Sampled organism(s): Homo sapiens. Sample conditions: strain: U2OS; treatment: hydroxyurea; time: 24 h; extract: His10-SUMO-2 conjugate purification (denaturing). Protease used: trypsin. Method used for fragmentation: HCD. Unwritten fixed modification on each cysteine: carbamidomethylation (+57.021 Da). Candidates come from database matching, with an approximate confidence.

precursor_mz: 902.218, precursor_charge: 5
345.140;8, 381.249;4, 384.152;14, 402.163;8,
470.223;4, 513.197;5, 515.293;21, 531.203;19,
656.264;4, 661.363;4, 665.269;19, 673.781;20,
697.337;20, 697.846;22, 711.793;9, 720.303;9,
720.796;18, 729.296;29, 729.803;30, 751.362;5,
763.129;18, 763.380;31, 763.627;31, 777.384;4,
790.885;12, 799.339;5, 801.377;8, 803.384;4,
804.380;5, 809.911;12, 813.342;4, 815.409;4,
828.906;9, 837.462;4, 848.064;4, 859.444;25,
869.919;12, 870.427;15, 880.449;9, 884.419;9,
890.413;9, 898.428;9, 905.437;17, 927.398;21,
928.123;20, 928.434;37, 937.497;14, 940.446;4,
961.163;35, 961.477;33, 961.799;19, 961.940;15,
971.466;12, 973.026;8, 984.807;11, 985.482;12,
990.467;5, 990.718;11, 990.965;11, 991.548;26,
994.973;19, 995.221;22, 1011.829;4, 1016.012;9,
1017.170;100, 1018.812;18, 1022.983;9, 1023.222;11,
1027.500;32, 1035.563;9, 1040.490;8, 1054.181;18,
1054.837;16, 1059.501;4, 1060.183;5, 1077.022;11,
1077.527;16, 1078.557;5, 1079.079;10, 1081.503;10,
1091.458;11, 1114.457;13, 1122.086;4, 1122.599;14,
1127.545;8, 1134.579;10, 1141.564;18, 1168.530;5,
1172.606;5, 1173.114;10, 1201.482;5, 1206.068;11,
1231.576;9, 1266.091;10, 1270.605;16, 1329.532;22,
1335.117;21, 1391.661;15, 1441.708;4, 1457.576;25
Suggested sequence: ADSQEPSHFDSQQPAVLEEEEVMIAHAHPQEVYNEYVPR as its M+1 isotope (0.90)
Calculated monoisotopic mass: 4505.0506 Da
Matched intensity: 44%
Bond coverage: 21 of 38
Taxon: Homo sapiens
Neutral mass: 4506.054 Da (M+1 peak)
Explained peaks: 345.140 internal SQE | 381.249 internal PAVL | 384.152 b4-H2O | 402.163 b4 | 513.197 b5-H2O | 531.203 b5 | 656.264 b12-H2O^2 | 665.269 b12^2 | 697.337 y11^2 | 720.303 b13-H2O^2 | 720.796 b13-NH3^2 | 729.296 b13^2 | 729.803 b13^2 isotope | 777.384 y6 | 801.377 y13^2 | 804.380 y20^3 | 813.342 b15^2 | 869.919 y14^2 | 870.427 y14^2 isotope | 890.413 y22^3 | 898.428 p-H2O^5 | 905.437 y15^2 | 928.123 y23^3 | 940.446 y7 | 984.807 y25^3 | 1017.170 y26^3 | 1027.500 y17^2 | 1077.022 y18^2 | 1077.527 y18^2 isotope | 1114.457 b10 | 1141.564 y19^2 | 1201.482 b11 | 1206.068 y20^2 | 1270.605 y21^2 | 1329.532 b12 | 1335.117 y22^2 | 1391.661 y23^2 | 1457.576 b13